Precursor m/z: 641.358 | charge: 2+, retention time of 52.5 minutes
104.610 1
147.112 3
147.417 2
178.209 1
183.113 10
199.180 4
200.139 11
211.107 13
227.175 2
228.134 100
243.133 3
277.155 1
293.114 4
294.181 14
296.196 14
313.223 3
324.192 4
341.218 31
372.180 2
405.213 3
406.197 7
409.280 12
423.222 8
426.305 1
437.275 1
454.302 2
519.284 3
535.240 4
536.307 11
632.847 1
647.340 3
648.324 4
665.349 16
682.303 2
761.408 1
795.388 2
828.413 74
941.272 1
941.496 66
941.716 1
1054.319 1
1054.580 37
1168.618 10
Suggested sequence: LNILYELEFK (prob. 99%)
PTMs: none
Elemental formula: C62H96N12O17
Calculated mass: 1280.7016 Da
Share of listed intensity explained: 90%
Cleavages seen: 9 of 9
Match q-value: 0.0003
Precursor neutral mass: 1280.701 Da
Order taken from the database: none
Ions assigned: 147.112 (y1) | 199.180 (internal IL-CO) | 200.139 (a2) | 211.107 (b2-NH3) | 227.175 (internal IL) | 228.134 (b2) | 243.133 (internal EL) | 277.155 (y2-NH3) | 293.114 (internal YE) | 294.181 (y2) | 313.223 (a3) | 324.192 (b3-NH3) | 341.218 (b3) | 372.180 (internal ELE) | 405.213 (y3-H2O) | 406.197 (y3-NH3) | 423.222 (y3) | 426.305 (a4) | 437.275 (b4-NH3) | 454.302 (b4) | 519.284 (y4-NH3) | 535.240 (internal YELE) | 536.307 (y4) | 632.847 (precursor-NH3^2+) | 647.340 (y5-H2O) | 648.324 (y5-NH3) | 665.349 (y5) | 828.413 (y6) | 941.496 (y7) | 1054.580 (y8) | 1168.618 (y9)

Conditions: Conditions of this sample: run type: standard; material: synthetic tryptic peptide pool. Setup: Orbitrap Fusion ETD, HCD. The sample consists of synthetic peptides.